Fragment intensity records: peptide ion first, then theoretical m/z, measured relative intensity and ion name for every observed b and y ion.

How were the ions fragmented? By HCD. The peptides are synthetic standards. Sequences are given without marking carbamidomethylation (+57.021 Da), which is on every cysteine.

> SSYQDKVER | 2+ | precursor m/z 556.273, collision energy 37
175.071	20	b2
175.119	41	y1
266.166	3	y4++
304.162	20	y2
323.680	2	y5++
338.135	5	b3
355.161	8	b6++
387.709	10	y6++
403.230	31	y3
466.193	2	b4
469.241	50	y7++
512.757	30	y8++
531.325	69	y4
581.220	2	b5
646.352	100	y5
774.410	82	y6
808.384	2	b7
937.474	37	y7
1024.506	3	y8

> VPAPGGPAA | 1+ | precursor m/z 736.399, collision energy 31
197.128	4	b2
258.145	15	y3
315.166	10	y4
372.188	4	y5
422.240	3	b5
469.241	100	y6
479.261	11	b6
540.278	12	y7
637.330	15	y8
647.351	6	b8

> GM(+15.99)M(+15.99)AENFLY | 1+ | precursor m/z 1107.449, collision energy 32
205.064	65	b2
295.165	7	y2
352.100	100	b3
423.137	61	b4
552.179	55	b5
666.222	18	b6
813.291	38	b7
926.375	13	b8

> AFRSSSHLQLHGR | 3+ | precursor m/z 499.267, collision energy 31
175.119	20	y1
185.103	5	y3++
219.113	2	b2
232.140	26	y2
241.645	1	y4++
305.675	3	y5++
362.217	24	y6++
369.199	41	y3
375.214	1	b3
387.188	93	b7++
430.746	9	y7++
443.730	41	b8++
482.283	74	y4
507.759	56	b9++
517.778	1	y9++
549.278	5	b5
561.294	9	y10++
564.301	9	b10++
610.342	100	y5
632.831	3	b11++
636.310	38	b6
661.342	7	b12++
712.879	1	y12++
723.426	44	y6
773.369	56	b7
886.453	9	b8
1014.512	2	b9
1127.596	2	b10

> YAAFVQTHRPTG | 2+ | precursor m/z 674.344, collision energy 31
177.087	3	y2
235.108	64	b2
274.140	21	y3
306.145	60	b3
398.707	4	y7++
430.241	27	y4
448.241	15	y8++
453.213	15	b4
521.775	28	y9++
537.778	2	b9++
552.282	6	b5
557.294	37	y10++
567.300	32	y5
592.812	25	y11++
668.347	57	y6
796.406	100	y7
895.474	76	y8
1042.543	38	y9
1074.548	13	b9
1113.580	36	y10
1184.617	8	y11

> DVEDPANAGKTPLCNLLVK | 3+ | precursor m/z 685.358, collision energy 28
147.113	7	y1
215.103	40	b2
246.181	3	y2
344.145	7	b3
459.172	10	b4
478.784	7	y8++
621.866	7	y11++
657.384	10	y12++
714.406	10	y13++
749.924	7	y14++
798.451	100	y15++
855.964	37	y16++
920.485	70	y17++
956.560	13	y8
1057.607	7	y9

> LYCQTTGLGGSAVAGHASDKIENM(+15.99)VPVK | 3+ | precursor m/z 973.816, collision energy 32
147.113	16	y1
246.181	5	y2
277.155	27	b2
343.234	100	y3
437.185	29	b3
442.302	8	y4
565.244	7	b4
589.338	4	y5
666.292	8	b5
703.381	10	y6
742.382	7	y13++
770.893	8	y14++
806.412	15	y15++
832.423	11	y7
855.946	5	y16++
937.445	4	b8
945.507	10	y8
963.491	16	y19++
992.002	47	y20++
1048.544	11	y21++
1077.055	32	y22++
1127.578	25	y23++
1178.102	23	y24++
1242.132	7	y25++
1275.661	12	y11
1346.698	11	y12
1540.779	10	y14
1611.816	10	y15

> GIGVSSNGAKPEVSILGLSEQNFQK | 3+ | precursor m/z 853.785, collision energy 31
147.113	13	y1
171.113	30	b2
228.134	33	b3
275.171	9	y2
327.203	11	b4
422.240	14	y3
536.283	24	y4
664.341	12	y5
793.384	22	y6
871.463	6	b10
880.416	66	y7
993.500	18	y8
1050.521	100	y9
1073.561	5	y20++
1097.559	7	b12
1117.077	10	y21++
1163.605	37	y10
1283.659	11	b14
1363.722	8	y12
1396.743	12	b15
1688.885	11	y15

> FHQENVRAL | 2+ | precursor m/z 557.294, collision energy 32
285.135	64	b2
359.240	4	y3
413.193	9	b3
456.228	2	b7++
458.309	3	y4
483.759	57	y8++
491.746	1	b8++
542.236	1	b4
572.352	10	y5
701.394	29	y6
829.453	100	y7
966.512	2	y8

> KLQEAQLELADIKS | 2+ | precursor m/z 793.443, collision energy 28
234.145	100	y2
242.186	44	b2
347.229	50	y3
370.245	17	b3
462.256	17	y4
470.759	17	b8++
499.287	11	b4
527.301	17	b9++
533.293	17	y5
562.819	11	b10++
570.325	11	b5
620.333	17	b11++
646.377	17	y6
698.383	22	b6
775.420	17	y7
811.467	28	b7
888.504	17	y8
940.510	56	b8
1016.562	17	y9
1053.594	22	b9
1087.599	17	y10
1124.631	22	b10
1216.642	17	y11
1239.658	94	b11
1344.701	17	y12
1352.742	39	b12

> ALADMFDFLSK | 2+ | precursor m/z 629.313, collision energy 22
147.113	2	y1
185.128	54	b2
234.145	15	y2
256.166	17	b3
347.229	4	y3
371.193	11	b4
444.220	2	y7++
494.297	3	y4
502.233	10	b5
537.252	11	y9++
593.794	9	y10++
609.324	11	y5
649.301	4	b6
756.393	27	y6
764.328	2	b7
887.433	18	y7
911.397	3	b8
1002.460	38	y8
1024.481	7	b9
1073.497	100	y9
1111.513	2	b10

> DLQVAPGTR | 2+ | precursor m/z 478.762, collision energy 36
175.119	22	y1
215.624	24	y4++
229.118	38	b2
251.143	6	y5++
276.167	2	y2
333.188	8	y3
357.177	29	b3
430.241	92	y4
456.245	3	b4
501.278	100	y5
600.346	96	y6
728.405	42	y7

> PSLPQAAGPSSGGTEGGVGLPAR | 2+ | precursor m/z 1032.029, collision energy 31
175.119	7	y1
185.092	14	b2
246.156	2	y2
298.176	12	b3
343.209	41	y3
395.229	5	b4
456.293	5	y4
513.314	16	y5
523.287	7	b5
594.325	13	b6
612.383	3	y6
665.362	14	b7
669.404	3	y7
671.341	6	y15++
699.852	5	y16++
722.383	4	b8
726.426	24	y8
735.371	4	y17++
770.889	3	y18++
855.468	6	y9
883.445	74	y20++
939.987	7	y21++
956.516	3	y10
1013.537	8	y11
1070.559	23	y12
1157.591	19	y13
1244.623	8	y14
1341.676	58	y15
1398.697	100	y16
1469.734	58	y17
1540.771	35	y18
1668.830	6	y19
1765.883	13	y20